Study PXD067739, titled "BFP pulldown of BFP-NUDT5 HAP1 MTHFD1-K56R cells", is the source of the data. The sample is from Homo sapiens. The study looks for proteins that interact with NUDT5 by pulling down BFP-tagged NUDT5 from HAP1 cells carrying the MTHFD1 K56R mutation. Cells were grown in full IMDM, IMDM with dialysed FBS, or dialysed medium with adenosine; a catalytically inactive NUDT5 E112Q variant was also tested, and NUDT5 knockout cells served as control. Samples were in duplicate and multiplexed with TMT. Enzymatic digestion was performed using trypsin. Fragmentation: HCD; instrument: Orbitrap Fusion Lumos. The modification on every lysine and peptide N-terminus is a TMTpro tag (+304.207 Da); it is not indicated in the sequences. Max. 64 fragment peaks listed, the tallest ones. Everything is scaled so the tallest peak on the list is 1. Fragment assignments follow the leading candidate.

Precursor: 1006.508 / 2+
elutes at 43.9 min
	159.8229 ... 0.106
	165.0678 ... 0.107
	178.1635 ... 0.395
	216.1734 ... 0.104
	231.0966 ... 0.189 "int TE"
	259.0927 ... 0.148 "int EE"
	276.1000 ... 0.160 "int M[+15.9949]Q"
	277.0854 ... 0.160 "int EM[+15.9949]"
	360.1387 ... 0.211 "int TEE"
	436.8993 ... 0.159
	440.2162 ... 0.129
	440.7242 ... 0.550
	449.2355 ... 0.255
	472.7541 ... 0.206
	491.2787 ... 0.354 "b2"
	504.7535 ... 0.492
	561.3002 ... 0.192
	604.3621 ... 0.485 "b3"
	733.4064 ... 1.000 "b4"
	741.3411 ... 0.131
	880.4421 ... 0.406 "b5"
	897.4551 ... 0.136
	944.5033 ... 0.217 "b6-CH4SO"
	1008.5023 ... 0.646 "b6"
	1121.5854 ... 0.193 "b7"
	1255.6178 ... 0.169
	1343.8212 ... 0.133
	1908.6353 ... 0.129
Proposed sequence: ADLEM[+15.9949]QIESLTEELA
Confidence: strong, 90%
Molecular formula: C79[13C]7H143N17[15N]2O33S
Theoretical neutral mass: 2010.9992 Da
Share of listed intensity explained: 55%
Species: Homo sapiens
Cleavage: one end was not made by the enzyme
Residues the ladder does not order: A1-D2, E8-A15